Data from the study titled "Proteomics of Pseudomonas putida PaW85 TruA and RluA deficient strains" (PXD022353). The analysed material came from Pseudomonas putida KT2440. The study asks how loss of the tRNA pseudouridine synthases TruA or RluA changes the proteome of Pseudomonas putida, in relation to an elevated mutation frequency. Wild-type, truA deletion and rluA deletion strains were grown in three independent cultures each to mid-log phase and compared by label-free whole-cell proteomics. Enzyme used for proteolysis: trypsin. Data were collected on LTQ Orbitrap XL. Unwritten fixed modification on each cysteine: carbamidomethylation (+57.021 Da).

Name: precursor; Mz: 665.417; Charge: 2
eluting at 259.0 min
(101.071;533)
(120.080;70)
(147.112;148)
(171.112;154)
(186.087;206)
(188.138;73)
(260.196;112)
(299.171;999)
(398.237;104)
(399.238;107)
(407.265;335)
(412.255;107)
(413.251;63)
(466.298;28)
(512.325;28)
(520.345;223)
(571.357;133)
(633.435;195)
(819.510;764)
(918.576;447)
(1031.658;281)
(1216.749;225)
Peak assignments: [(101.071, "Imm-Q"), (120.080, "Imm-F"), (147.112, "y1"), (171.112, "b2"), (186.087, "internal-GQ"), (260.196, "y2"), (299.171, "b3"), (398.237, "internal-GQLV"), (399.238, "internal-LVW"), (407.265, "y3"), (412.255, "b4"), (413.251, "internal-WLL"), (512.325, "internal-LVWL"), (520.345, "y4"), (633.435, "y5"), (819.510, "y6"), (918.576, "y7"), (1031.658, "y8"), (1216.749, "y10")]
Assignment: IGQLVWLLFLK
How sure: high
Next best: none close
Matched intensity: 96% | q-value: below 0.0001 | From protein: site-specific DNA-methyltransferase (adenine-specific) (hsdM, Q88DS8)